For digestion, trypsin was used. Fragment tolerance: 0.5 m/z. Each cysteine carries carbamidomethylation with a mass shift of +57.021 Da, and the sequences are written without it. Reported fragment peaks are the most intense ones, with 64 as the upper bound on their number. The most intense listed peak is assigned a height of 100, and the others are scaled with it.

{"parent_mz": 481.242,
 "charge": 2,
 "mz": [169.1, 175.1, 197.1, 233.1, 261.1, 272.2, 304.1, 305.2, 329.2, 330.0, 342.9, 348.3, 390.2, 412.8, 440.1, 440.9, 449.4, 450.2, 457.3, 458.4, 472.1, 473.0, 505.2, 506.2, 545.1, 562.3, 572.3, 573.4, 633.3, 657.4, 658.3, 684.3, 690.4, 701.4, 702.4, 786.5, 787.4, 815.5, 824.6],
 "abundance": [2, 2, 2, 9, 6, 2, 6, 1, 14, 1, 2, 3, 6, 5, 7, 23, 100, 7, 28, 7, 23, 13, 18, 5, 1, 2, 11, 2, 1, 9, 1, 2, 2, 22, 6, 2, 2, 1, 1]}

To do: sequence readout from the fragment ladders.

The neutral mass is 960.469 Da for the 2+ precursor at m/z 481.242.

Here is the y series, read from the C-terminus and starting from water plus a proton (19.018):
y1 175.1: +156.1 = R
y2 272.2: +97.1 = P
y3 329.2: +57.0 = G
y4 457.3: +128.1 = K/Q
y5 572.3: +115.0 = D
y6 701.4: +129.1 = E
Final y -> MH+: 260.1 = a gap (could be E + M, or F + L/I, or L/I + M(+15.99), or P + Y, in either order)

b series, read from the N-terminus, beginning at a proton (1.007):
b2 261.1: +260.1 = a gap (could be E + M, or F + L/I, or L/I + M(+15.99), or P + Y, in either order)
b3 390.2: +129.1 = E
b4 505.2: +115.0 = D
b5 633.3: +128.1 = K/Q
From the last b ion up to MH+ less water: 310.2 = a gap (could be F + Y, or M(+15.99) + Y, in either order)

From these steps alone: [260.1]ED(K/Q)GPR.

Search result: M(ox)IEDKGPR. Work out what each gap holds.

260.1: M(ox)I, 260.119 by calculation
Peptide mass: 960.470 Da (calculated).

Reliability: 99%
Labelled peaks:
ion	m/z
y1	175.1
y2	272.2
y3	329.2
y4	457.3
y5	572.3
y6	701.4
b2	261.1
b3	390.2
b4	505.2
b5	633.3
a2	233.1
parent-H2O^2	472.1
y4 13C	458.4
b4 13C	506.2
y5 13C	573.4
y6 13C	702.4